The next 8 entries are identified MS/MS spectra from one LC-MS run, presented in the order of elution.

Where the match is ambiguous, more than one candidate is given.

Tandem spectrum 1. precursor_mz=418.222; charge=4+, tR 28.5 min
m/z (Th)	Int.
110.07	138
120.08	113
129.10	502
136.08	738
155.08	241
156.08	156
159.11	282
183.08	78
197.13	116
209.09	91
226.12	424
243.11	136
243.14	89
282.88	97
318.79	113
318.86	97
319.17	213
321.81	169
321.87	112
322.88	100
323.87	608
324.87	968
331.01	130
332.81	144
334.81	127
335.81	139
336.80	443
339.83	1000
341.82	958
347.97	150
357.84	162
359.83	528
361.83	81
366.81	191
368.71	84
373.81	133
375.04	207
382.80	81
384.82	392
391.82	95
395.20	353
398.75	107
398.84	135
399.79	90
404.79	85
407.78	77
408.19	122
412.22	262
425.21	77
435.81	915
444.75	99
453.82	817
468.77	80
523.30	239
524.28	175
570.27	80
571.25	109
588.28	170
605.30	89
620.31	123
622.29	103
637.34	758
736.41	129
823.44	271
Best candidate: EANKYQISVNKYRG (fairly confident, 90%)
Molecular formula: C73H116N22O23 | Theoretical neutral mass: 1668.8584 Da | Intensity explained: 23% | Source protein: Fibrinogen beta chain (FGB, P02675) | Species: Homo sapiens | Measured neutral mass: 1668.859 Da | Order not shown by the fragments: E1-Q6, Y12-G14
Labelled peaks:
ion	m/z
Y immonium	136.08
b2-H2O	183.08
y5^2+	319.17
y6^2+	368.71
y3	395.20
y7^2+	412.22
b4-H2O	425.21
y8^2+	468.77
y4	523.30
y9-NH3^2+	524.28
b5-H2O	588.28
y5-NH3	620.31
y5	637.34
y6	736.41
y7	823.44

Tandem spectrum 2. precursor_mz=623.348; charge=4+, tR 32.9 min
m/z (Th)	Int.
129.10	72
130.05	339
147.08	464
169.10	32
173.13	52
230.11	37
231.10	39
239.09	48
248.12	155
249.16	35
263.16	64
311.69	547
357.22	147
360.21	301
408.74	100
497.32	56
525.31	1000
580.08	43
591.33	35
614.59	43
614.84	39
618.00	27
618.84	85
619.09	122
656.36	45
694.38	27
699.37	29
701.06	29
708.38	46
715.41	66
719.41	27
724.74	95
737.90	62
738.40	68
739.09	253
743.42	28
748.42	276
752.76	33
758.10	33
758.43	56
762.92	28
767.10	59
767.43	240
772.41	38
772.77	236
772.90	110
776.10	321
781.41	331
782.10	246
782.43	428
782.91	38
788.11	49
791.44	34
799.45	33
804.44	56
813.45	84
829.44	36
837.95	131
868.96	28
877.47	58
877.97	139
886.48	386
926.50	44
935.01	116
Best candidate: LEVPRSISVPPSPSDIPPPGPPRV (fairly confident, 90%); SLRPAPPPISGGGYRARPAKAAATQ (doubtful, 10%)
Molecular formula: C113H184N30O33 | Theoretical neutral mass: 2489.3642 Da | Intensity explained: 46% | Source protein: Pleckstrin homology domain-containing family A member 7 (PLEKHA7, Q6IQ23) | Species: Homo sapiens | Measured neutral mass: 2489.363 Da | Order not shown by the fragments: L1-S12, P13-D15, G20-V24
Labelled peaks (best match):
ion	m/z
y5^2+	263.16
y6^2+	311.69
int. RSI	357.22
y7^2+	360.21
y8^2+	408.74
y5	525.31
y12^2+	614.84
parent-H2O^4+	618.84
parent-NH3^4+	619.09
y7	719.41
b15-H2O^2+	772.41
b15-NH3^2+	772.90
b15^2+	781.41
y8-NH3	799.45
b16-NH3^2+	829.44
b16^2+	837.95
b17-H2O^2+	877.47
b17-NH3^2+	877.97
b17^2+	886.48
b18-NH3^2+	926.50
b18^2+	935.01

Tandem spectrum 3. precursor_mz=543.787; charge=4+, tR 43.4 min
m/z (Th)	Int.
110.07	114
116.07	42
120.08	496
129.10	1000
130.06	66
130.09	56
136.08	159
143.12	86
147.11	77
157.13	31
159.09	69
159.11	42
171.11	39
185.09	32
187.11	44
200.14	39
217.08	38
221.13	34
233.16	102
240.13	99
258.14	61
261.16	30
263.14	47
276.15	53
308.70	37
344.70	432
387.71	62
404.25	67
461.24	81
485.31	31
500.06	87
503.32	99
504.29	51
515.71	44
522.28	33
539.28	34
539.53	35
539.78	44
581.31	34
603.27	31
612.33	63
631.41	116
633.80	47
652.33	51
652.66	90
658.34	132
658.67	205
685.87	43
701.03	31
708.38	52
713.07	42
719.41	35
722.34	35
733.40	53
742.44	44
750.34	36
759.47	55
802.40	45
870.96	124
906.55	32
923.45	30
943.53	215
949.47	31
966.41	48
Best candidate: AKMREWFSETFQKVKEK (confident, 99%)
Molecular formula: C99H154N26O27S | Theoretical neutral mass: 2171.1197 Da | Intensity explained: 55% | Source protein: Apolipoprotein C-I (APOC1, P02654) | Species: Homo sapiens | Measured neutral mass: 2171.119 Da | Order not shown by the fragments: R4-W6, S8-E9
Labelled peaks:
ion	m/z
F immonium	120.08
y1-H2O	129.10
y1-NH3	130.09
y1	147.11
W immonium	159.09
b2	200.14
y2-H2O	258.14
y2	276.15
y3	404.25
y14^4+	461.24
y4-H2O	485.31
y4	503.32
y8^2+	504.29
parent-H2O^4+	539.28
parent-NH3^4+	539.53
parent-NH3^4+ isotope	539.78
int. MREW	603.27
y10^2+	612.33
y5	631.41
b10^2+	633.80
y15^3+	658.34
y15^3+ isotope	658.67
y11^2+	685.87
y16^3+	701.03
y6-NH3	742.44
y6	759.47
b6	802.40
y7	906.55
b7	949.47

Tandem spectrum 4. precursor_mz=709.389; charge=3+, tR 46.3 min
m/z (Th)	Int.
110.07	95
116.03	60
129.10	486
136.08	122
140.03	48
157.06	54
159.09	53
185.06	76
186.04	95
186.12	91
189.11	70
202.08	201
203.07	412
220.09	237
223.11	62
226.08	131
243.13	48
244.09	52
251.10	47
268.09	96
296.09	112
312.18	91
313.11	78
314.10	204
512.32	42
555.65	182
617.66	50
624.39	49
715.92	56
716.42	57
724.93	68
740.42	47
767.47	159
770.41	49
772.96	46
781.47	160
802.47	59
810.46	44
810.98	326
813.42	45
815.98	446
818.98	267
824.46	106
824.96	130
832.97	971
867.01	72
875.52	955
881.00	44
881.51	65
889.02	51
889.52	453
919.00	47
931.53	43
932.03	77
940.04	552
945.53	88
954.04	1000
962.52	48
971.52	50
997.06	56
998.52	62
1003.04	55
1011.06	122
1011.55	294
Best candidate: GKKLRVFVYRNSLCIENS (fairly confident, 90%)
Molecular formula: C94H156N28O26S | Theoretical neutral mass: 2125.1466 Da | Intensity explained: 45% | Source protein: Transforming growth factor-beta-induced protein ig-h3 (TGFBI, Q15582) | Species: Homo sapiens | Measured neutral mass: 2125.145 Da | Order not shown by the fragments: G1-K2, K3-R10, N11-S12
Labelled peaks:
ion	m/z
Y immonium	136.08
b2	186.12
y2-H2O	202.08
y2-NH3	203.07
y2	220.09
int. EN-H2O	226.08
int. IE	243.13
int. EN	244.09
b10^2+	624.39
b12-H2O^2+	715.92
b12-NH3^2+	716.42
b12^2+	724.93
b13-NH3^2+	772.96
b13^2+	781.47
b14-NH3^2+	824.46
b14-NH3^2+ isotope	824.96
b14^2+	832.97
b15-NH3^2+	881.00
b15-NH3^2+ isotope	881.51
b15^2+	889.52
b16-NH3^2+	945.53
b16^2+	954.04
b17^2+	1011.06

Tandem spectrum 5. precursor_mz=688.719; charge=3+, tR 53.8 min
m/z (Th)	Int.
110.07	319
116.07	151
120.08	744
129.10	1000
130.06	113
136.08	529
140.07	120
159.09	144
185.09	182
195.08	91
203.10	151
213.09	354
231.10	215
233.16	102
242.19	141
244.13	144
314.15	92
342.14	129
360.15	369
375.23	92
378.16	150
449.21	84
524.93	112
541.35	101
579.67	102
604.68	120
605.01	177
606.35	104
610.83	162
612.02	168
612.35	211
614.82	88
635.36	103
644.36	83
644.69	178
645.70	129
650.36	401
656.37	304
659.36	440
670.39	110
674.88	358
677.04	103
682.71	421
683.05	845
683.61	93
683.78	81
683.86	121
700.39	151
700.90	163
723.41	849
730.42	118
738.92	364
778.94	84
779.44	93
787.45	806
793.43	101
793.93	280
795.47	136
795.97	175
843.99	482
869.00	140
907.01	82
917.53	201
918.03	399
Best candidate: ETFLKKYLYEIARRHP (fairly confident, 90%)
Molecular formula: C97H150N26O24 | Theoretical neutral mass: 2063.1316 Da | Intensity explained: 55% | Source protein: Albumin (ALB, P02768) | Species: Homo sapiens | Measured neutral mass: 2063.135 Da | Order not shown by the fragments: Y7-E10, I11-H15
Labelled peaks:
ion	m/z
H immonium	110.07
y1	116.07
F immonium	120.08
Y immonium	136.08
a2	203.10
b2-H2O	213.09
b2	231.10
int. LK	242.19
b3-H2O	360.15
y6^2+	375.23
b3	378.16
y14^3+	612.02
y14^3+ isotope	612.35
y15^3+	645.70
y10^2+	659.36
parent-H2O^3+	682.71
parent-NH3^3+	683.05
y11^2+	723.41
y12-NH3^2+	778.94
y12-NH3^2+ isotope	779.44
y12^2+	787.45
y13^2+	843.99
y14^2+	917.53
y14^2+ isotope	918.03

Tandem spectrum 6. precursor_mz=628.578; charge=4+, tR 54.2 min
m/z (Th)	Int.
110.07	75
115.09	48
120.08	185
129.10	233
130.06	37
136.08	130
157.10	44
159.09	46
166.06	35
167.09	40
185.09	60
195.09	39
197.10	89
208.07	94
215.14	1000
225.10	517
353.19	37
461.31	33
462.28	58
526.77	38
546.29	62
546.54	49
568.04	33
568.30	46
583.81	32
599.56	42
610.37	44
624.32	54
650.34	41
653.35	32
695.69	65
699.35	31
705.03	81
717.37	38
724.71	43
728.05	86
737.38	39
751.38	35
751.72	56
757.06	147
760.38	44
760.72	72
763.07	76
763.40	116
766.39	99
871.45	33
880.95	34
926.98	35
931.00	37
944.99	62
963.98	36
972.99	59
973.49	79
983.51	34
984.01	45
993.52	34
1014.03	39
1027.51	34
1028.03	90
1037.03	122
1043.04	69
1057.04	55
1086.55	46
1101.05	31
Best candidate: SHKWDRELISERWKNFPSPV (fairly confident, 90%)
Molecular formula: C115H171N33O31 | Theoretical neutral mass: 2510.2819 Da | Intensity explained: 53% | Source protein: Hemopexin (HPX, P02790) | Species: Homo sapiens | Measured neutral mass: 2510.283 Da | Order not shown by the fragments: S1-H2, W4-L8, I9-N15, P19-V20
Labelled peaks:
ion	m/z
H immonium	110.07
F immonium	120.08
int. PS-CO	157.10
W immonium	159.09
int. PS	185.09
a2	197.10
y2	215.14
b2	225.10
b3	353.19
b8^2+	526.77
y5	546.29
parent-NH3^4+	624.32
b16^3+	705.03
b17^3+	737.38
b12-H2O^2+	760.38
y18^3+	763.07
y18^3+ isotope	763.40
b18^3+	766.39
b15^2+	983.51
b15^2+ isotope	984.01
b16^2+	1057.04

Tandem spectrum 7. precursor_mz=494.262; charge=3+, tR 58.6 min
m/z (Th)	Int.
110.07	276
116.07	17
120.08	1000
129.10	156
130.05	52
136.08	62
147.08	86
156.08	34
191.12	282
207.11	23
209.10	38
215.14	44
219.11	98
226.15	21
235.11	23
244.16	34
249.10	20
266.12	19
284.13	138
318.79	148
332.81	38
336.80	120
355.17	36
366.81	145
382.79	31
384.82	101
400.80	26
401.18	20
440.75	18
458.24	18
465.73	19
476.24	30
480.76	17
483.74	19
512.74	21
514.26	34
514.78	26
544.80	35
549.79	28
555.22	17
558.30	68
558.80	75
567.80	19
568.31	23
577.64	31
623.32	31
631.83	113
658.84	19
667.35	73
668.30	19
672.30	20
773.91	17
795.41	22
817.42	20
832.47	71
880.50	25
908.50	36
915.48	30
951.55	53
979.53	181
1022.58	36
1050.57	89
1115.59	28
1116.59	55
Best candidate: FAFSLYRQLAHQ (confident, 99%)
Molecular formula: C70H101N19O17 | Theoretical neutral mass: 1479.7623 Da | Intensity explained: 58% | Source protein: Alpha-1-antitrypsin (SERPINA1, P01009) | Species: Homo sapiens | Measured neutral mass: 1479.764 Da | Order not shown by the fragments: Y6-L9
Labelled peaks:
ion	m/z
H immonium	110.07
F immonium	120.08
y1-NH3	130.05
Y immonium	136.08
y1	147.08
a2	191.12
int. FS-CO	207.11
int. AH	209.10
b2	219.11
int. FS	235.11
y2-H2O	266.12
y2	284.13
y3	355.17
y7^2+	458.24
y8^2+	514.78
y9-NH3^2+	549.79
y9^2+	558.30
y9^2+ isotope	558.80
y10-NH3^2+	623.32
y10^2+	631.83
b11-H2O^2+	658.84
y11^2+	667.35
y7	915.48
y9	1115.59

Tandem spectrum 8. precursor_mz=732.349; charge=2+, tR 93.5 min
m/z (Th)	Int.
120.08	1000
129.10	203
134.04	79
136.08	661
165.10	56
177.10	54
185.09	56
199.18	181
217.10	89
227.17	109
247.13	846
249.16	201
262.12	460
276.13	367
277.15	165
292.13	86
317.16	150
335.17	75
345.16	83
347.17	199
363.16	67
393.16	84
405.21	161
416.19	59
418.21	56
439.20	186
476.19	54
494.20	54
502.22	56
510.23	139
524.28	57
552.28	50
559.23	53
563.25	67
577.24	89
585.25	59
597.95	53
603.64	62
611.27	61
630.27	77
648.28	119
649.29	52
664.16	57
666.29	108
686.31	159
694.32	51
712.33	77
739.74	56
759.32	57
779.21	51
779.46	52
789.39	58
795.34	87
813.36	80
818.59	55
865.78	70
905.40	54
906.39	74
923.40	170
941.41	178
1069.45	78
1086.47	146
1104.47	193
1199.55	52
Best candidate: GGFMTTAFQYIID (confident, 99%)
Molecular formula: C68H98N14O20S | Theoretical neutral mass: 1462.6803 Da | Intensity explained: 72% | Source protein: Cathepsin S (CTSS, P25774) | Species: Homo sapiens | Measured neutral mass: 1462.683 Da | Order not shown by the fragments: G1-F3, T6-A7
Labelled peaks:
ion	m/z
F immonium	120.08
y1	134.04
Y immonium	136.08
int. II-CO	199.18
int. II	227.17
y2	247.13
int. YI-CO	249.16
b3	262.12
int. FQ	276.13
int. YI	277.15
int. QY	292.13
int. AFQ	347.17
b4	393.16
int. QYI	405.21
int. FQY	439.20
b5-H2O	476.19
b5	494.20
int. AFQY	510.23
int. FQYI	552.28
b6-H2O	577.24
b7-H2O	648.28
b7	666.29
b8-H2O	795.34
b8	813.36
b9-H2O	923.40
b9	941.41
b10-H2O	1086.47
b10	1104.47
b11-H2O	1199.55

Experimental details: Taxon: Homo sapiens. The sample: material: tumor tissue; clinical group: clear cell renal cell carcinoma; extract: HLA class II peptides (Tü39 and L243 immunoprecipitation). The peptides were analyzed without enzymatic digestion. MS2 spectra: HCD, acquired on LTQ Orbitrap.